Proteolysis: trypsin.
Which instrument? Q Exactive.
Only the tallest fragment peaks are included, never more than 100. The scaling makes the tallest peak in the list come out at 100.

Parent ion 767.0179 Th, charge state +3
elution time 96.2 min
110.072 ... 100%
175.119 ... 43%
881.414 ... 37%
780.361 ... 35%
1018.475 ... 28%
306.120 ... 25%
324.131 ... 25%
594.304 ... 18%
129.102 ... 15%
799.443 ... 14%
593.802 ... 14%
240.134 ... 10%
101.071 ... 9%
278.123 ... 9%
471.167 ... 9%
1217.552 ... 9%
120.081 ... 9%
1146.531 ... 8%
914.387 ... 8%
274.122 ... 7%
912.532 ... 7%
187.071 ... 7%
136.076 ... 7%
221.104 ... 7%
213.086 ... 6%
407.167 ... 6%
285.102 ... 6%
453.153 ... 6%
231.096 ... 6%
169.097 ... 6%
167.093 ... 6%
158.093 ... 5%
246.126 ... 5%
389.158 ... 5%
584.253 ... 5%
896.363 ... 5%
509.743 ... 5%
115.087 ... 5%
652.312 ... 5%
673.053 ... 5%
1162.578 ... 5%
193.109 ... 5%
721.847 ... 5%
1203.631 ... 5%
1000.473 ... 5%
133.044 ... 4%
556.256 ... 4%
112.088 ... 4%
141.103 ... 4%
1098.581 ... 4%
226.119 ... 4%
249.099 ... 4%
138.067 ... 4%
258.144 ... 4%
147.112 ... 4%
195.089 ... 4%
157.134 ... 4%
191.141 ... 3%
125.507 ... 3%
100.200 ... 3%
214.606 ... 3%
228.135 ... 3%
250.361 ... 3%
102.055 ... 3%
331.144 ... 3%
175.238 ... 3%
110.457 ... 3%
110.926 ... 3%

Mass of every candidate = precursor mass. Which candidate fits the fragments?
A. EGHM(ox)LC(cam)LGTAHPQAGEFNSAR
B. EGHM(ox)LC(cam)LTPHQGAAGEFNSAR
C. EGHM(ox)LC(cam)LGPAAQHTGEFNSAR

C.

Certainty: 0.99
Assigned peaks:
Q immonium 101.071
a1 102.055
H immonium 110.072
R-NH3 immonium 112.088
F immonium 120.081
C(cam) immonium 133.044
internal PA-CO 141.103
y1-NH3 158.093
internal GH-CO 167.093
internal PA 169.097
y1 175.119
b2 187.071
internal GH 195.089
internal GPA 226.119
internal PAA 240.134
internal LC(cam)-CO 246.126
internal LC(cam) 274.122
internal HM(ox) 285.102
b3-H2O 306.120
b3 324.131
internal C(cam)LG 331.144
b4-CH4SO 407.167
b4-H2O 453.153
b4 471.167
y9^2 509.743
a5 556.256
b5 584.253
y5 594.304
y14^2 721.847
y7 780.361
y8 881.414
b8-H2O 896.363
b8 914.387
y9-H2O 1000.473
y9 1018.475
y10 1146.531
y11 1217.552